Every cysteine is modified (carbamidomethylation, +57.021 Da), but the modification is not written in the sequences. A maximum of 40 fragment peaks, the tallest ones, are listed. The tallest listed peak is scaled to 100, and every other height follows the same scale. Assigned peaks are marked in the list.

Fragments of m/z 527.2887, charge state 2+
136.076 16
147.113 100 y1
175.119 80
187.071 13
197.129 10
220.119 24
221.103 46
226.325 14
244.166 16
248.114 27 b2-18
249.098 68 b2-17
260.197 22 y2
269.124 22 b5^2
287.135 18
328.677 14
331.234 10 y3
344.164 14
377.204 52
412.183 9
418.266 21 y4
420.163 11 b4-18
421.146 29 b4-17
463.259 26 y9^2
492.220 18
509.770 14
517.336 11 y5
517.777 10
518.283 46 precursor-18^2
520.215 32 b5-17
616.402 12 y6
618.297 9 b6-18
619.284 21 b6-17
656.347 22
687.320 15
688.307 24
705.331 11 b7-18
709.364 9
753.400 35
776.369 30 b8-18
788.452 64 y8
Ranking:
1. QHGDVVSAIK (99%)
Formula: C45H76N14O15
Theoretical neutral mass: 1052.5615 Da
Precursor error: +1.3 ppm
Protein: Na(+)/H(+) exchange regulatory cofactor NHE-RF1 (Nherf1, Q9JJ19)
Residues: 208-217
Species: Rattus norvegicus
Order taken from the database: G3-D4

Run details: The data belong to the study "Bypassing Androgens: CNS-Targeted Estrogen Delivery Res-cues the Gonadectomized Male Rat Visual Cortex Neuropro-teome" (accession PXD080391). Organism of origin: Rattus norvegicus. Sample details: strain: Brown Norway; material: visual cortex; treatment: orchiectomy. Digestion of the proteins employed trypsin. The experiment used Orbitrap Exploris 480 as its mass spectrometer.